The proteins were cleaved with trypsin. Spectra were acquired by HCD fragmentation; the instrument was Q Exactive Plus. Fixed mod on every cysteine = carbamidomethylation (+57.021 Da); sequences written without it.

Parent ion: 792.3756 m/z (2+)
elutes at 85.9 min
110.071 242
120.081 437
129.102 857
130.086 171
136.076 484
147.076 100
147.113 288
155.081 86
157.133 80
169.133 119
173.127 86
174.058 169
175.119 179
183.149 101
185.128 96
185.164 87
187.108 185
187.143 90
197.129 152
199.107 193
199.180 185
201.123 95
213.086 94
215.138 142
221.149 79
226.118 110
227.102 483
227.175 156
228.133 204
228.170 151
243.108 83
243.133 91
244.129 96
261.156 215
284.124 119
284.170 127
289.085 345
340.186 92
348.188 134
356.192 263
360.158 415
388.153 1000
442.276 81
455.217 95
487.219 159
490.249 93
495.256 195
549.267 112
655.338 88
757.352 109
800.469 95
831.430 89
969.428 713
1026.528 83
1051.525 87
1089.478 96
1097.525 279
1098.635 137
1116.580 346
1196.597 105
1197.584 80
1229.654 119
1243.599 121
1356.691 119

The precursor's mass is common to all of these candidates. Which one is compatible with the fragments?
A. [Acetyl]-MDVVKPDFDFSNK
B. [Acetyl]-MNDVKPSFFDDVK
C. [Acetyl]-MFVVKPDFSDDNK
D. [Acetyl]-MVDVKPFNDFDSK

A ([Acetyl]-MDVVKPDFDFSNK). How many b and y ions match? 13 for A, 2 for B, 3 for C and 8 for D.

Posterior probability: 99%
Peak labels: 147.113 [y1], 261.156 [y2], 348.188 [y3], 495.256 [y4], 757.352 [y6], 969.428 [y8], 1097.525 [y9], 549.267 [y9++], 1196.597 [y10], 174.058 [b1], 289.085 [b2], 388.153 [b3], 487.219 [b4], 129.102 [y1-H2O], 130.086 [y1-NH3], 244.129 [y2-NH3], 360.158 [a3], 213.086 [internal-PD], 228.170 [internal-VK], 120.081 [Imm-F]
Likely interfering peptide: LNQIGEVIEVVDEK (2+, m/z 792.93): 228.133 [b2], 356.192 [b3], 490.249 [y4], 655.338 [b6], 1116.580 [y10], 1229.654 [y11]